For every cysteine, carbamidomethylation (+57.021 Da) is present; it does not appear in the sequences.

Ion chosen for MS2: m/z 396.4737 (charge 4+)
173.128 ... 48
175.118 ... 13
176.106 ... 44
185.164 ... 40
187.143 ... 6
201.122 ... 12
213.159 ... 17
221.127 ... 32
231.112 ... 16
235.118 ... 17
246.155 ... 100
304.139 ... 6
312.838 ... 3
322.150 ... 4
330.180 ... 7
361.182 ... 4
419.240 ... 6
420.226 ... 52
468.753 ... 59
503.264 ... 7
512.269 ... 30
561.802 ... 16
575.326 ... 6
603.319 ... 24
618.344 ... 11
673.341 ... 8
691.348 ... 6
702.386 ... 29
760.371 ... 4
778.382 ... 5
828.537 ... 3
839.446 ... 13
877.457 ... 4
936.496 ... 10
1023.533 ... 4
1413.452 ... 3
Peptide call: FTVLVSPHVNKDAR 99%
Modified residues: none | Theoretical neutral mass: 1581.8627 Da | Explained intensity: 86% | Cleavages seen: 10 of 13 | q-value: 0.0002 | Order not fixed by the main ion series: F1-V3, N10-K11
Explained peaks: y1 at 175.118; y2 at 246.155; y3 at 361.182; y5 at 603.319; y6 at 702.386; y7 at 839.446; y7^2+ at 420.226; y8 at 936.496; y8^2+ at 468.753; y8^3+ at 312.838; y9 at 1023.533; y9^2+ at 512.269; y10^2+ at 561.802; y11^2+ at 618.344; y9-H2O^2+ at 503.264; b2-H2O at 231.112; b3-H2O at 330.180; a2 at 221.127; int TV-CO at 173.128; int VL-CO at 185.164; int TV at 201.122; int VL at 213.159; int PH at 235.118; int SPH-H2O at 304.139; int SPH at 322.150; int PHVNKD at 691.348

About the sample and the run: Proteolysis was carried out with trypsin. Acquired on Orbitrap Fusion Lumos with HCD.